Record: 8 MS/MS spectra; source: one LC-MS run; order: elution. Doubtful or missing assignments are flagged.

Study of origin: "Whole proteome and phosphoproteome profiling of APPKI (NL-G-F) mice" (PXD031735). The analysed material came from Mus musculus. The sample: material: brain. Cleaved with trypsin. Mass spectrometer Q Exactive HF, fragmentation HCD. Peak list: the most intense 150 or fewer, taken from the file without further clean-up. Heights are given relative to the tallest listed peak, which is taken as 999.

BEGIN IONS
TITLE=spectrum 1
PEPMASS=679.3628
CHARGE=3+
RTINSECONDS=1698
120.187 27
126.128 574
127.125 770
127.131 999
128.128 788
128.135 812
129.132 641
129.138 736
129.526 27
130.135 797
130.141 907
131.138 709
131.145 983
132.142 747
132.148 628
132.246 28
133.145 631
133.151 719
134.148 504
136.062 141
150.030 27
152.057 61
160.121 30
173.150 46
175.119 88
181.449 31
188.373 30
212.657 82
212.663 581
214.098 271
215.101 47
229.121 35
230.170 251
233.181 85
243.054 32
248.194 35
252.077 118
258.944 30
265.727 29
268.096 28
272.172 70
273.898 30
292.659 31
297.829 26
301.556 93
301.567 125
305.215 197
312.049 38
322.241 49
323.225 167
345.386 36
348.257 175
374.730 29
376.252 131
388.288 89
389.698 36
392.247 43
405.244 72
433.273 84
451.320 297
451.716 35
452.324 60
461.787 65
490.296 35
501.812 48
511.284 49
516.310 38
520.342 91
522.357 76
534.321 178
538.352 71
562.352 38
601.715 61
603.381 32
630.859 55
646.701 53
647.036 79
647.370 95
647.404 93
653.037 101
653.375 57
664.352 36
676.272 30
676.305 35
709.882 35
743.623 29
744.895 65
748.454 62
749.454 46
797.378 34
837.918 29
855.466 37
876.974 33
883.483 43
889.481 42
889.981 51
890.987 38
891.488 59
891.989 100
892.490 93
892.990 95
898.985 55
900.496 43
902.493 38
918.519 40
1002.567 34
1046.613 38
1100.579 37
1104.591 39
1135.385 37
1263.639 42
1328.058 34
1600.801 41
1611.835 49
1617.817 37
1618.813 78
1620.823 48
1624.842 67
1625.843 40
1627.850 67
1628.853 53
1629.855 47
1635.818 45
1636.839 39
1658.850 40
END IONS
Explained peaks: y1 +K[+304.2071] = 451.320, y2 +S = 538.352, y4^2 +RN[+0.9840] = 405.244, b1 +[+304.2071]-A = 376.252, b2 +G = 433.273, b3 +T = 534.321, b4 +I = 647.404, b5 +T = 748.454, y2-18 = 520.342, y6-18 = 1002.567, y7-17 = 1104.591, b3-18 = 516.310, b7-98 = 918.519, a1 = 348.257, parent-98^3 = 646.701, tag ion = 305.215, reporter = 126.128, reporter = 127.125, reporter = 127.131, reporter = 128.128, reporter = 128.135, reporter = 129.132, reporter = 129.138, reporter = 130.135, reporter = 130.141, reporter = 131.138, reporter = 131.145, reporter = 132.142, reporter = 132.148, reporter = 133.145, reporter = 133.151, reporter = 134.148, y1 iso1 = 452.324, parent-98^3 iso1 = 647.036, parent-98^3 iso2 = 647.370, b5 iso1 = 749.454
Top hit: [+304.2071]-AGTITS[+79.9663]TPNRN[+0.9840]SK[+304.2071]
Estimated probability: 0.60
Competing matches: [+304.2071]-AGTITS[+79.9663]TPN[+0.9840]RNSK[+304.2071], probability 0.15; [+304.2071]-AGTITST[+79.9663]PNRNSK[+304.2071] at M+1, probability 0.05; anything else, probability 0.20
From protein: Protein phosphatase 1H (Ppm1h, Q3UYC0)

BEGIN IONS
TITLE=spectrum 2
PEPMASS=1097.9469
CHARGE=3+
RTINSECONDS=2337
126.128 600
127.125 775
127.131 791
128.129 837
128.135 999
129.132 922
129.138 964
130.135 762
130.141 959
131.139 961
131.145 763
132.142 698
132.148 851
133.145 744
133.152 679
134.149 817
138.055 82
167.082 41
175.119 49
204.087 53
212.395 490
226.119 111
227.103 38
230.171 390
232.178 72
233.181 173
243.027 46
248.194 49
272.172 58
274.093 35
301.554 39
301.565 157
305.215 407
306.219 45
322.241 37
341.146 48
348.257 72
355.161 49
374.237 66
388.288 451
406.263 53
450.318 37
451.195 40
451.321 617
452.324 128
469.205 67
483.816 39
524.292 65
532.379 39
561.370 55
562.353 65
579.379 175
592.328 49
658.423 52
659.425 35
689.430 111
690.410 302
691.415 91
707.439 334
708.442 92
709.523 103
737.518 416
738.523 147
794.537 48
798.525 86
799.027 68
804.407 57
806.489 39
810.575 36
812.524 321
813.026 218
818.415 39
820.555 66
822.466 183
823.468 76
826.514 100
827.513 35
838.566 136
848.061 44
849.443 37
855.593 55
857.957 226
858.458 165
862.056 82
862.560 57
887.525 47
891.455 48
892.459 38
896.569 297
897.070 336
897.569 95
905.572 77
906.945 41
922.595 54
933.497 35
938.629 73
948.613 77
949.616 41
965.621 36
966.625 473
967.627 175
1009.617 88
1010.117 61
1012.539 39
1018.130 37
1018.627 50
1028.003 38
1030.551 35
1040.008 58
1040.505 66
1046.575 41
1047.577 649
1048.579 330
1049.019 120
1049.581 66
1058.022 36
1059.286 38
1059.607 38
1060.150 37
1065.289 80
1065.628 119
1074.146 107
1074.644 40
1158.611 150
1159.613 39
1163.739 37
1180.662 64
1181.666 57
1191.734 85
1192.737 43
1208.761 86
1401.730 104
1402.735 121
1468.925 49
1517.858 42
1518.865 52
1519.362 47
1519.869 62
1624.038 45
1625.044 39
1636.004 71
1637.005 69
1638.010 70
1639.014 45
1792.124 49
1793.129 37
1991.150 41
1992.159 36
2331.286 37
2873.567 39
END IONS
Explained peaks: y1 +K[+304.2071] = 451.321, y2 +Q = 579.379, y3 +Q = 707.439, y4 +D = 822.466, y6 +PQ = 1047.577, y6^2 = 524.292, y9 +PEQ = 1401.730, b1 +[+304.2071]-K[+304.2071] = 737.518, b2 +T = 838.566, b3 +Q = 966.625, b3^2 = 483.816, b5 +PQ = 1191.734, b6 +K[+304.2071] = 1624.038, b6^2 = 812.524, b7^2 +V = 862.056, y2-18 = 561.370, y2-17 = 562.353, y3-18 = 689.430, y3-17 = 690.410, y5-17 = 933.497, y6-17 = 1030.551, y7-17 = 1158.611, b2-18 = 820.555, b3-18 = 948.613, b8-98 = 1792.124, b8-98^2 = 896.569, b10-98^2 = 1009.617, a1 = 709.523, a2 = 810.575, a3 = 938.629, a5 = 1163.739, internal-QP = 226.119, internal-PE = 227.103, internal-PQD = 341.146, internal-PEQ = 355.161, internal-QPQD = 469.205, internal-K[+304.2071]V = 532.379, internal-PQK[+304.2071] = 658.423, tag ion = 305.215, reporter = 126.128, reporter = 127.125, reporter = 127.131, reporter = 128.129, reporter = 128.135, reporter = 129.132, reporter = 129.138, reporter = 130.135, reporter = 130.141, reporter = 131.139, reporter = 131.145, reporter = 132.142, reporter = 132.148, reporter = 133.145, reporter = 133.152, reporter = 134.149, tag ion iso1 = 306.219, y1 iso1 = 452.324, internal-PQK[+304.2071] iso1 = 659.425, y3-17 iso1 = 691.415, y3 iso1 = 708.442, b1 iso1 = 738.523, b6^2 iso1 = 813.026, y4 iso1 = 823.468, b7^2 iso1 = 862.560, b8-98^2 iso1 = 897.070, b8-98^2 iso2 = 897.569, b3-18 iso1 = 949.616, b3 iso1 = 967.627, b10-98^2 iso1 = 1010.117, y6 iso1 = 1048.579, y6 iso2 = 1049.581, y7-17 iso1 = 1159.613, b5 iso1 = 1192.737, y9 iso1 = 1402.735, b6 iso1 = 1625.044, b8-98 iso1 = 1793.129
Top hit: [+304.2071]-K[+304.2071]TQPQK[+304.2071]VS[+79.9663]PEQPQDQQK[+304.2071] at M+1
Estimated probability: 0.95
Competing matches: [+304.2071]-K[+304.2071]TQPQK[+304.2071]VS[+79.9663]PEQ[+0.9840]PQDQQK[+304.2071], probability 0.05
The extra dalton could be deamidation or an isotope peak.
From protein: Protein piccolo (Pclo, Q9QYX7)

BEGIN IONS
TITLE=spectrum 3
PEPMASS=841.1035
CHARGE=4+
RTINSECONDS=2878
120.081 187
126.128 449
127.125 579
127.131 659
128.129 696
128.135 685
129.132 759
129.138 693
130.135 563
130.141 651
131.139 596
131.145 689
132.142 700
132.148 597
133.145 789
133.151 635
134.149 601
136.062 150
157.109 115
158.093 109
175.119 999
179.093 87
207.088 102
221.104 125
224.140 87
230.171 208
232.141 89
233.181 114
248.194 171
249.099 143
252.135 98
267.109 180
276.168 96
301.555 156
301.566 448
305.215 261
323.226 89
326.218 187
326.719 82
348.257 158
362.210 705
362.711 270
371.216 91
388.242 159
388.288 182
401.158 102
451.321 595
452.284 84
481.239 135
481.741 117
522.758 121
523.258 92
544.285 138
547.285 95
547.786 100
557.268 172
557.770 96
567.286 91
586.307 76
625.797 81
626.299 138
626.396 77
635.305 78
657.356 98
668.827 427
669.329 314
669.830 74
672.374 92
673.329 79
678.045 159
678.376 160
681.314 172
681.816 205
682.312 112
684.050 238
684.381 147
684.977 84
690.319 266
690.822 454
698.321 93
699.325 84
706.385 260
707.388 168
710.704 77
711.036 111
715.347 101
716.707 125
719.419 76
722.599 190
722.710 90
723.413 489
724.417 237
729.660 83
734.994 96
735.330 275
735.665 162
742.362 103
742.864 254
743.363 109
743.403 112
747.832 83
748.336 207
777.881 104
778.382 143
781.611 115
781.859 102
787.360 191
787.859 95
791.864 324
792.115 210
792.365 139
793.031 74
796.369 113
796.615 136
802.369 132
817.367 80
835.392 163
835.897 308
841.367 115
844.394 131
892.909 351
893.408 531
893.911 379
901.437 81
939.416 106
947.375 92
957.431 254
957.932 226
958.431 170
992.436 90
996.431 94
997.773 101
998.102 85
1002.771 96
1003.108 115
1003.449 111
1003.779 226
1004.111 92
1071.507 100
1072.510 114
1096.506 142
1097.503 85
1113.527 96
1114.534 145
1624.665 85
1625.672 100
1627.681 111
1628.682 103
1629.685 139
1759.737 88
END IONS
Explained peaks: y1 +R = 175.119, y3 +GR = 388.242, y8^2 = 481.239, b1 +[+304.2071]-F = 452.284, b3 +RD = 723.413, b3^2 = 362.210, b7^2 = 547.285, b9^2 +NE = 668.827, b10^2 +F = 742.362, b11^2 +A = 777.881, b12^2 +D = 835.392, b13^2 +D = 892.909, b14^2 +E = 957.431, y1-18 = 157.109, y1-17 = 158.093, y3-17 = 371.216, y5-18 = 586.307, y6-18 = 715.347, y7-18 = 844.394, y9-98^2 = 522.758, b3-17 = 706.385, Imm-F = 120.081, tag ion = 305.215, reporter = 126.128, reporter = 127.125, reporter = 127.131, reporter = 128.129, reporter = 128.135, reporter = 129.132, reporter = 129.138, reporter = 130.135, reporter = 130.141, reporter = 131.139, reporter = 131.145, reporter = 132.142, reporter = 132.148, reporter = 133.145, reporter = 133.151, reporter = 134.149, b3^2 iso1 = 362.711, y8^2 iso1 = 481.741, y9-98^2 iso1 = 523.258, b7^2 iso1 = 547.786, b9^2 iso1 = 669.329, b9^2 iso2 = 669.830, b3-17 iso1 = 707.388, b3 iso1 = 724.417, b10^2 iso1 = 742.864, b10^2 iso2 = 743.363, b11^2 iso1 = 778.382, b12^2 iso1 = 835.897, b13^2 iso1 = 893.408, b13^2 iso2 = 893.911, b14^2 iso1 = 957.932, b14^2 iso2 = 958.431
Top hit: [+304.2071]-FRDPGSENEFADDEHS[+79.9663]T[+79.9663]VEESEGRR at M+2
Estimated probability: 0.80
Competing matches: [+304.2071]-FRDPGSENEFADDEHS[+79.9663]TVEES[+79.9663]EGRR at M+2, probability 0.15
The fragments leave the site open.
From protein: Sodium channel protein type 8 subunit alpha (Scn8a, Q9WTU3)

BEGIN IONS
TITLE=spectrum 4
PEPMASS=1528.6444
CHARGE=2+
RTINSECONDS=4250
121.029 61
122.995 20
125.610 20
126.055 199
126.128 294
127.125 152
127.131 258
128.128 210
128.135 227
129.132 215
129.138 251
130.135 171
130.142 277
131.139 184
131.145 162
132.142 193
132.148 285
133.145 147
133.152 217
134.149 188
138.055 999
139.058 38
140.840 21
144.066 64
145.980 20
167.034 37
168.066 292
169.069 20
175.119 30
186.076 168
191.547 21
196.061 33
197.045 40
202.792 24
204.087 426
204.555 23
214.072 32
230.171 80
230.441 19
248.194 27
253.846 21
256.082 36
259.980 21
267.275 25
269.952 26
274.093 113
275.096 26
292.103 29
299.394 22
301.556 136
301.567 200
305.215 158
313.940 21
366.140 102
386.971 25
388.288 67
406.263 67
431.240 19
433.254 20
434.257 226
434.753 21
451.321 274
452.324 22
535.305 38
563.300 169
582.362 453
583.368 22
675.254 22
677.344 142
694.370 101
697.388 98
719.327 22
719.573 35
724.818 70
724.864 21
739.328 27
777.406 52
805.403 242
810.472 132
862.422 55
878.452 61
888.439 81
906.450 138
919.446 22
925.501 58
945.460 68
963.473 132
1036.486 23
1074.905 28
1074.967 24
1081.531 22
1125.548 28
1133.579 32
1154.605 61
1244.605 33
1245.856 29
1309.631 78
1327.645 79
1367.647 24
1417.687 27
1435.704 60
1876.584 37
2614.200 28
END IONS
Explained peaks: y1 +K[+304.2071] = 451.321, y2 +M = 582.362, y3 +D = 697.388, y4 +L = 810.472, y5 +D = 925.501, y7 +TQ = 1154.605, b1 +[+304.2071]-E = 434.257, b2 +E = 563.300, b3 +N = 677.344, b4 +Q = 805.403, b5 +T = 906.450, b6 +G = 963.473, y10-98 = 1435.704, b5-18 = 888.439, b6-18 = 945.460, b9-98 = 1244.605, a1 = 406.263, a2 = 535.305, a4 = 777.406, a5 = 878.452, tag ion = 305.215, reporter = 126.128, reporter = 127.125, reporter = 127.131, reporter = 128.128, reporter = 128.135, reporter = 129.132, reporter = 129.138, reporter = 130.135, reporter = 130.142, reporter = 131.139, reporter = 131.145, reporter = 132.142, reporter = 132.148, reporter = 133.145, reporter = 133.152, reporter = 134.149, y1 iso1 = 452.324, y2 iso1 = 583.368
Top hit: [+304.2071]-EENQTGPT[+79.9663]TT[+79.9663]PS[+79.9663]DTQDLDMK[+304.2071]
Estimated probability: 0.50
Competing matches: [+304.2071]-EENQTGPTT[+79.9663]T[+79.9663]PS[+79.9663]DTQDLDMK[+304.2071], probability 0.40
The fragments leave the site open.
From protein: Paralemmin-1 (Palm, Q9Z0P4)

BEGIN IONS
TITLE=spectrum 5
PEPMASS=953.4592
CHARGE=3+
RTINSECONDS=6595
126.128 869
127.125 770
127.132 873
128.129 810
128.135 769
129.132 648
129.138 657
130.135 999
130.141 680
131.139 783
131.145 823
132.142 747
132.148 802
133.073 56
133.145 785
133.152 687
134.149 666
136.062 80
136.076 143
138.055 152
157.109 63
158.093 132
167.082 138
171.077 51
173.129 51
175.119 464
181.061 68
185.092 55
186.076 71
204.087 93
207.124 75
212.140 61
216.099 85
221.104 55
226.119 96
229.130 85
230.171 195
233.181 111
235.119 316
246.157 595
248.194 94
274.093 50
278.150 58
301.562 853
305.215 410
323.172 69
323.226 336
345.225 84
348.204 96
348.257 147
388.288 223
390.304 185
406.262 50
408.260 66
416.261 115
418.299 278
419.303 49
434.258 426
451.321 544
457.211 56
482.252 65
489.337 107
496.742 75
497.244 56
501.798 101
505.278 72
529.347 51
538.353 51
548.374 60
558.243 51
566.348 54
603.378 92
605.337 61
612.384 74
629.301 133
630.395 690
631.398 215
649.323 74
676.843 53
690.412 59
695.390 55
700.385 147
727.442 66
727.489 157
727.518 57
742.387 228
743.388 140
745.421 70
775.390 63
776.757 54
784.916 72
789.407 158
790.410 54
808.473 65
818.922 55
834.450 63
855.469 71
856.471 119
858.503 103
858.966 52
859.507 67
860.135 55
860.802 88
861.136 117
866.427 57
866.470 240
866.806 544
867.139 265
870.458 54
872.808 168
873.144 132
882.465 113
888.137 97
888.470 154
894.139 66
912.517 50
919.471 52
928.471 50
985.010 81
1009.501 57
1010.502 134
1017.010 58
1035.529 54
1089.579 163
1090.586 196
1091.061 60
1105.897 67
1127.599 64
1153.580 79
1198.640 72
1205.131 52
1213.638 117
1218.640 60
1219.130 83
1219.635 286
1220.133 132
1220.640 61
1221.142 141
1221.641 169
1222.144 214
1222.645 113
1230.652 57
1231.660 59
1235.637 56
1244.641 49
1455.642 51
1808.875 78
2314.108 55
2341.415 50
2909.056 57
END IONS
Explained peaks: y1 +R = 175.119, y3 +GL = 345.225, y4 +A = 416.261, y5 +L = 529.347, y6 +T = 630.395, y7 +D = 745.421, y8 +L = 858.503, b1 +[+304.2071]-L = 418.299, b2 +A = 489.337, b3 +N = 603.378, b4 +S = 690.412, y1-18 = 157.109, y1-17 = 158.093, y6-18 = 612.384, y11-64 = 1198.640, y11-18 = 1244.641, a1 = 390.304, tag ion = 305.215, reporter = 126.128, reporter = 127.125, reporter = 127.132, reporter = 128.129, reporter = 128.135, reporter = 129.132, reporter = 129.138, reporter = 130.135, reporter = 130.141, reporter = 131.139, reporter = 131.145, reporter = 132.142, reporter = 132.148, reporter = 133.145, reporter = 133.152, reporter = 134.149, b1 iso1 = 419.303, y6 iso1 = 631.398, y8 iso1 = 859.507
Top hit: [+304.2071]-LANST[+79.9663]ASVS[+79.9663]RGSM[+15.9949]QELDTLAGLR at M+1
Estimated probability: 0.25
Competing matches: [+304.2071]-LANST[+79.9663]AS[+79.9663]VSRGSM[+15.9949]QELDTLAGLR at M+1, probability 0.25; [+304.2071]-LANST[+79.9663]ASVSRGS[+79.9663]M[+15.9949]QELDTLAGLR at M+1, probability 0.20; anything else, probability 0.30
The fragments leave the site open.

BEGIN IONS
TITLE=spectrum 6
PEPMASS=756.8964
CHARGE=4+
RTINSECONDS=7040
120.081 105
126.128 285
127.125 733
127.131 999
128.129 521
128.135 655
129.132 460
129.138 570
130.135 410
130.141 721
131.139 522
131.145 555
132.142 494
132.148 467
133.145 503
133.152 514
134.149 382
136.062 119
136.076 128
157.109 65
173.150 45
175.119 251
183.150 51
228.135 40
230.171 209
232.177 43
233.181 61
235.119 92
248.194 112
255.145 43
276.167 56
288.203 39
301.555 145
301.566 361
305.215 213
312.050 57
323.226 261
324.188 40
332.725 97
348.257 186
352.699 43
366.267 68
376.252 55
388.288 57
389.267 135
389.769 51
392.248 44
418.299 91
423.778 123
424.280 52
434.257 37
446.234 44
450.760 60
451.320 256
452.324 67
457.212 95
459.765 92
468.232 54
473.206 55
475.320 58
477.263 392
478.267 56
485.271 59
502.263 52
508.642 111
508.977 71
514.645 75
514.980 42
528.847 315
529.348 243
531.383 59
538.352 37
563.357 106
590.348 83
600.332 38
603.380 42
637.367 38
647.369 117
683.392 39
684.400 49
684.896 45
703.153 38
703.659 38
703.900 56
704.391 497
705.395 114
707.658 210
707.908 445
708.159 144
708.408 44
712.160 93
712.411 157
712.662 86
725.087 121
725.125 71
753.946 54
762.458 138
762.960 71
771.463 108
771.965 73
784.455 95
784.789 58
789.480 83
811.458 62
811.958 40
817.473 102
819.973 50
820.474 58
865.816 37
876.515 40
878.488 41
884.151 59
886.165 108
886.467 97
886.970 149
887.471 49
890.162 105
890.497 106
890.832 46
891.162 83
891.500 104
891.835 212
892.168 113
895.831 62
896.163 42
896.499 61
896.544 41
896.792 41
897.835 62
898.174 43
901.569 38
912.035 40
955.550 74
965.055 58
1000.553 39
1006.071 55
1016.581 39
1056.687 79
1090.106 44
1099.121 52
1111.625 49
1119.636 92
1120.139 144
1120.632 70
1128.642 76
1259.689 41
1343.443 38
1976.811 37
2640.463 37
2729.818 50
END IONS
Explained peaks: y1 +R = 175.119, y3^2 +GK[+304.2071] = 332.725, y4^2 +L = 389.267, b2 +[+304.2071]-GD = 477.263, b3 +I = 590.348, b4 +G = 647.369, b5 +G = 704.391, b6 +L = 817.473, y1-18 = 157.109, y5-98^2 = 423.778, y7-98 = 1056.687, y7-98^2 = 528.847, b15-98^2 = 886.467, a6 = 789.480, internal-IGG = 228.135, tag ion = 305.215, reporter = 126.128, reporter = 127.125, reporter = 127.131, reporter = 128.129, reporter = 128.135, reporter = 129.132, reporter = 129.138, reporter = 130.135, reporter = 130.141, reporter = 131.139, reporter = 131.145, reporter = 132.142, reporter = 132.148, reporter = 133.145, reporter = 133.152, reporter = 134.149, y4^2 iso1 = 389.769, y5-98^2 iso1 = 424.280, b2 iso1 = 478.267, y7-98^2 iso1 = 529.348, b5 iso1 = 705.395, b15-98^2 iso1 = 886.970, b15-98^2 iso2 = 887.471
Top hit: [+304.2071]-GDIGGLTSALDNQRS[+79.9663]PLS[+79.9663]LGK[+304.2071]R at M+1
Estimated probability: 0.70
Competing matches: [+304.2071]-GDIGGLTS[+79.9663]ALDNQRSPLS[+79.9663]LGK[+304.2071]R at M+1, probability 0.20; [+304.2071]-GDIGGLT[+79.9663]SALDNQRSPLS[+79.9663]LGK[+304.2071]R at M+1, probability 0.05
The fragments leave the site open.
From protein: Voltage-dependent R-type calcium channel subunit alpha-1E (Cacna1e, Q61290)

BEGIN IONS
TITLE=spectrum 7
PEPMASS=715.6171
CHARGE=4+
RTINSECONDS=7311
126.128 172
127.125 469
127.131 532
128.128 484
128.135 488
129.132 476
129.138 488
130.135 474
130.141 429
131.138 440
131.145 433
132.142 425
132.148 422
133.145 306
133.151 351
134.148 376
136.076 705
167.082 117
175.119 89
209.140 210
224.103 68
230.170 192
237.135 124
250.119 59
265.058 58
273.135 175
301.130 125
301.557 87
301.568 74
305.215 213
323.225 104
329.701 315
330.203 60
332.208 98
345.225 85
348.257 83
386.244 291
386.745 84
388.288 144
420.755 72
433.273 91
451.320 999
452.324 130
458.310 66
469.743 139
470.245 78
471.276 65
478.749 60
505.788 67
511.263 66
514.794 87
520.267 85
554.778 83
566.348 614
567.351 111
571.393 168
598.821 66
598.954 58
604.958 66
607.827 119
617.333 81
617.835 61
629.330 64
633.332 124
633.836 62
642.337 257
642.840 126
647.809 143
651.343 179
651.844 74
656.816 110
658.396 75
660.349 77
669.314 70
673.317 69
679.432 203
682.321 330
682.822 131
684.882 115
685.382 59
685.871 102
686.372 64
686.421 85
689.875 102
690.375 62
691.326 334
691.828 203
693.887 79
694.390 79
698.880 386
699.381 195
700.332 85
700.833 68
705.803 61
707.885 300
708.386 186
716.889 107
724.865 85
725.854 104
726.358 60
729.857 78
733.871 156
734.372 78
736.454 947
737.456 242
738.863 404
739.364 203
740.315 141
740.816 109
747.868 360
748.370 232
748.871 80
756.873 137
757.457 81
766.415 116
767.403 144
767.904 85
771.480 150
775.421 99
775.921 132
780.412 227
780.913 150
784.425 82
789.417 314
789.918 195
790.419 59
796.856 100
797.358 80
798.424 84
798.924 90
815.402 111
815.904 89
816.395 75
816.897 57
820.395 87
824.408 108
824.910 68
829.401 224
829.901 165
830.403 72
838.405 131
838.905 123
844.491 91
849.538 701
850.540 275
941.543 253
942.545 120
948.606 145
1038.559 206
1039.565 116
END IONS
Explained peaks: y1 +K[+304.2071] = 451.320, y2 +D = 566.348, y3 +L = 679.432, y4 +G = 736.454, y5 +L = 849.538, y6 +V = 948.606, b1 +[+304.2071]-Q = 433.273, b9^2 = 705.803, b3-98 = 658.396, b3-98^2 = 329.701, b4-98 = 771.480, b4-98^2 = 386.244, b5-98^2 = 469.743, b6-98^2 = 520.267, b9-98^2 = 656.816, b10-98^2 = 700.332, b10-18^2 = 740.315, b11-98^2 = 756.873, b11-18^2 = 796.856, b12-98^2 = 838.405, Imm-Y = 136.076, tag ion = 305.215, reporter = 126.128, reporter = 127.125, reporter = 127.131, reporter = 128.128, reporter = 128.135, reporter = 129.132, reporter = 129.138, reporter = 130.135, reporter = 130.141, reporter = 131.138, reporter = 131.145, reporter = 132.142, reporter = 132.148, reporter = 133.145, reporter = 133.151, reporter = 134.148, b3-98^2 iso1 = 330.203, b4-98^2 iso1 = 386.745, y1 iso1 = 452.324, b5-98^2 iso1 = 470.245, y2 iso1 = 567.351, b10-98^2 iso1 = 700.833, y4 iso1 = 737.456, b10-18^2 iso1 = 740.816, b11-18^2 iso1 = 797.358, b12-98^2 iso1 = 838.905, y5 iso1 = 850.540
Top hit: [+304.2071]-QRS[+79.9663]LS[+79.9663]TSGESLYHVLGLDK[+304.2071] at M+1
Estimated probability: 0.75
Competing matches: [+304.2071]-QRS[+79.9663]LST[+79.9663]SGESLYHVLGLDK[+304.2071] at M+1, probability 0.20
The fragments leave the site open.
From protein: DnaJ homolog subfamily C member 5 (Dnajc5, P60904)

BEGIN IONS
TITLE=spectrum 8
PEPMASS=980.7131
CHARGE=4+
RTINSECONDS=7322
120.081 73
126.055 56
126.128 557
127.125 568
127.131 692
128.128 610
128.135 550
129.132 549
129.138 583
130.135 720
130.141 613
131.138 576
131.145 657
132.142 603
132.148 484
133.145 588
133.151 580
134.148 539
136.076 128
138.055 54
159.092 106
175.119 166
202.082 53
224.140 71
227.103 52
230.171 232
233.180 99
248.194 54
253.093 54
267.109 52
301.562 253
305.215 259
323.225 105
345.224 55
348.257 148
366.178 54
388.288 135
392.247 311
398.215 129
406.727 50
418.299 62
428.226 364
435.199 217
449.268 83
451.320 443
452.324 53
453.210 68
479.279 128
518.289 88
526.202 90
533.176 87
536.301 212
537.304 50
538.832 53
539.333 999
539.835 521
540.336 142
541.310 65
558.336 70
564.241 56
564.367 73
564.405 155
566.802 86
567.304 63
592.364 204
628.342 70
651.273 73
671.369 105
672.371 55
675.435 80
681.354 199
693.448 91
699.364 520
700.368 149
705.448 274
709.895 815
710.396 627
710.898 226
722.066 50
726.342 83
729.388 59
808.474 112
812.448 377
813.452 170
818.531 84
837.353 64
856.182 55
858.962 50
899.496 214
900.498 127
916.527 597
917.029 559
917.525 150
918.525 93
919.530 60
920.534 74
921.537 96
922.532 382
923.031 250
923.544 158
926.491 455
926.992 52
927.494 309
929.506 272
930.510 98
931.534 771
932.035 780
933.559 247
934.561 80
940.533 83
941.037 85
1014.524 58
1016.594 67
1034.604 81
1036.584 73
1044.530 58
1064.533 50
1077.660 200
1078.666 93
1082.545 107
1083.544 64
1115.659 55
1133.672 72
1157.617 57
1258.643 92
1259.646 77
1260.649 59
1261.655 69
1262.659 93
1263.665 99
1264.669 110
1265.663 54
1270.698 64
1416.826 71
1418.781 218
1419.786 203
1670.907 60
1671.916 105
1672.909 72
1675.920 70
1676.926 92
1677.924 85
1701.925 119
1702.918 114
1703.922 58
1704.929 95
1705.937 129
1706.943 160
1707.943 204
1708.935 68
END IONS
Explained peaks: y1 +K[+304.2071] = 451.320, y2 +L = 564.405, y3 +E = 693.448, y4 +D = 808.474, y6 +IR = 1077.660, y6^2 = 539.333, y9 +PED = 1418.781, y9^2 = 709.895, b1 +[+304.2071]-S = 392.247, b2 +G = 449.268, b3 +S = 536.301, b4 +Y = 699.364, b5 +L = 812.448, b6 +N = 926.491, y3-18 = 675.435, b3-18 = 518.289, b4-18 = 681.354, b8-98 = 1082.545, a4 = 671.369, internal-HSLD = 453.210, internal-PEDIRD = 726.342, Imm-Y = 136.076, Imm-W = 159.092, tag ion = 305.215, reporter = 126.128, reporter = 127.125, reporter = 127.131, reporter = 128.128, reporter = 128.135, reporter = 129.132, reporter = 129.138, reporter = 130.135, reporter = 130.141, reporter = 131.138, reporter = 131.145, reporter = 132.142, reporter = 132.148, reporter = 133.145, reporter = 133.151, reporter = 134.148, y1 iso1 = 452.324, b3 iso1 = 537.304, y6^2 iso1 = 539.835, y6^2 iso2 = 540.336, a4 iso1 = 672.371, b4 iso1 = 700.368, y9^2 iso1 = 710.396, y9^2 iso2 = 710.898, b5 iso1 = 813.452, b6 iso1 = 927.494, y6 iso1 = 1078.666, b8-98 iso1 = 1083.544, y9 iso1 = 1419.786
Top hit: [+304.2071]-SGSYLNSS[+79.9663]INS[+79.9663]AWSEHSLDPEDIRDELK[+304.2071] at M+2
Estimated probability: 0.15
Competing matches: [+304.2071]-SGSYLNSS[+79.9663]INSAWS[+79.9663]EHSLDPEDIRDELK[+304.2071] at M+2, probability 0.15; [+304.2071]-SGSYLNSS[+79.9663]INSAWSEHS[+79.9663]LDPEDIRDELK[+304.2071] at M+2, probability 0.10; [+304.2071]-SGSYLNS[+79.9663]SINS[+79.9663]AWSEHSLDPEDIRDELK[+304.2071] at M+2, probability 0.10; anything else, probability 0.50
The fragments leave the site open.